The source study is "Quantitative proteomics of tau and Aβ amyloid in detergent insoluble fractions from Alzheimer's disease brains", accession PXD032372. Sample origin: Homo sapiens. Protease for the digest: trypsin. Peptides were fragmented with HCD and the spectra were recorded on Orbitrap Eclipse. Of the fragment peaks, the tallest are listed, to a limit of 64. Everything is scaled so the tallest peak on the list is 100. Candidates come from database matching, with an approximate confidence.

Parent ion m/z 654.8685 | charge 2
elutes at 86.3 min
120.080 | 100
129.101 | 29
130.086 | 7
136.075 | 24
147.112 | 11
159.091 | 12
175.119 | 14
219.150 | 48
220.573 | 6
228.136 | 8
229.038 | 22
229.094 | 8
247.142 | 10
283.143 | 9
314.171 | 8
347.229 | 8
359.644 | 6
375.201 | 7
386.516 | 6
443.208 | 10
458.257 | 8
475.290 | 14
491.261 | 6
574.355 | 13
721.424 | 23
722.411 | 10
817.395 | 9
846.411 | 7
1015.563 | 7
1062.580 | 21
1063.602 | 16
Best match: FVNNLFVQLSK
Confidence in the match: confident
Elemental formula: C62H97N15O16 | Theoretical neutral mass: 1307.7238 Da | Bond coverage: 6 of 10 | Source protein: Rho GTPase-activating protein 5 (ARHGAP5, Q13017) | Organism: Homo sapiens | Neutral mass: 1307.722 Da
Assigned peaks: 147.112 y1, 347.229 y3, 475.290 y4, 574.355 y5, 721.424 y6, 1062.580 y9, 247.142 b2, 129.101 y1-H2O, 130.086 y1-NH3, 458.257 y4-NH3, 219.150 a2, 228.136 internal-NL, 229.094 internal-NN, 375.201 internal-NLF, 120.080 immonium F